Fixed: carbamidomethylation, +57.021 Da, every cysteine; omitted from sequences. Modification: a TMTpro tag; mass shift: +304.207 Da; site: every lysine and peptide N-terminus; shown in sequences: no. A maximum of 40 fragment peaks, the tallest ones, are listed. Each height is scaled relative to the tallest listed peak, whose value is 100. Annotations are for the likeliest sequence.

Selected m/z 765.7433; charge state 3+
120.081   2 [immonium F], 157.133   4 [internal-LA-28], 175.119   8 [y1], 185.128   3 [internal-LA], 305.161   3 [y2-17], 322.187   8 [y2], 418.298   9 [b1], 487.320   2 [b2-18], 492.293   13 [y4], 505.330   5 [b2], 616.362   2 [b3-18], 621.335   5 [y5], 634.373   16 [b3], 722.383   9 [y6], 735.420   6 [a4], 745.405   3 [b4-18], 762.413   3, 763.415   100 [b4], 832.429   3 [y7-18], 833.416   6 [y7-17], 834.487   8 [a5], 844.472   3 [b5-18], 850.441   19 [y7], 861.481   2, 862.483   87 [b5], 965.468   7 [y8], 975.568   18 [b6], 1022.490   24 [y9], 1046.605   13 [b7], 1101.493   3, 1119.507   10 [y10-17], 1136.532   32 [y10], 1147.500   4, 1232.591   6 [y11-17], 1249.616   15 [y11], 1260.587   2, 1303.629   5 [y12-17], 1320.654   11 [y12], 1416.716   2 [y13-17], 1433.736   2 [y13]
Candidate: LSEEVLALNGDQTEGIFR, 0.99
Molecular formula: C94[13C]7H164N24[15N]2O34 | Matched intensity: 97% | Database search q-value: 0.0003 | Protein match: Rho GTPase-activating protein 39 (Arhgap39, A6HSD4) | Location: 941-958 | Protein's organism: Rattus norvegicus | Order not shown by the fragments: G15-I16

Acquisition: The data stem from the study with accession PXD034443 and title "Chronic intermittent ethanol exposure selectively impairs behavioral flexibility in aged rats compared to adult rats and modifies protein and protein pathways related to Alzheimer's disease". Organism(s): Rattus norvegicus. Sample details: material: hippocampus; time: young adult (8 weeks old at start); tmt mix: ethanol gavage and water gavage rats; fraction: 20. enzyme=trypsin. The mass spectrometer used for acquisition was Q Exactive HF.